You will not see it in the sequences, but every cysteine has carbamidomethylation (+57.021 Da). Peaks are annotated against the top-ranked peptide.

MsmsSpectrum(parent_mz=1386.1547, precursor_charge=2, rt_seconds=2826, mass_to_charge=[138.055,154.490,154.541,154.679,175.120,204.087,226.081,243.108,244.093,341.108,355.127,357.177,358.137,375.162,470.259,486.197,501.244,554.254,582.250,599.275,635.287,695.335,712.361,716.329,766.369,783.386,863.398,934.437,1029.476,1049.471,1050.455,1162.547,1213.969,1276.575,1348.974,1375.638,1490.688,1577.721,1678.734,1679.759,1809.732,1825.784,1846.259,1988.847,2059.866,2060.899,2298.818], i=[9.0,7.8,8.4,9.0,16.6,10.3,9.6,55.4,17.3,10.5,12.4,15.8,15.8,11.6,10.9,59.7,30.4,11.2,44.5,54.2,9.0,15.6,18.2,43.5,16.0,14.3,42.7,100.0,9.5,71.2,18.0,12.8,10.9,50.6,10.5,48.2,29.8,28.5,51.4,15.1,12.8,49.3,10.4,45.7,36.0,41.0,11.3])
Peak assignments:
y1 +R 175.120
y3 +YY 501.244
y5 +NT 716.329
y6 +F 863.398
y7 +A 934.437
y8 +N(deam) 1049.471
y9 +L 1162.547
y10 +N 1276.575
y11 +V 1375.638
y12 +D 1490.688
y13 +S 1577.721
b2 +NQ 243.108
b3 +D 358.137
b4 +Q 486.197
b5 +L 599.275
b6 +L 712.361
b7 +A 783.386
b2-17 226.081
b3-17 341.108
b5-17 582.250
b6-17 695.335
b7-17 766.369
internal QD 244.093
internal DQL 357.177
internal DQLL 470.259
Top hit: NQDQLLAYFTSDVNLN(deam)AFNTYYR
Match probability: 99%
Modified residues: deamidation on N16
Theoretical neutral mass: 2770.2875 Da
Share of listed intensity explained: 67%
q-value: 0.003
Neutral mass: 2770.295 Da
Stretches of unproven order: N1-Q2, Y8-T10, N19-T20

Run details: Origin (species): Periplaneta americana. Brain lysate in urea/thiourea buffer, TCEP/DTT reduction, trypsin digestion, desalting; EASY-nLC 1200 with PepMap C18 50 cm column, 60 min gradient; Q Exactive Plus Orbitrap, m/z 350-2000. Sample conditions: material: brain tissue; treatment: commercial pesticide (Laxman Rekha). Peptides were produced with trypsin as the protease. MS/MS fragmentation: HCD.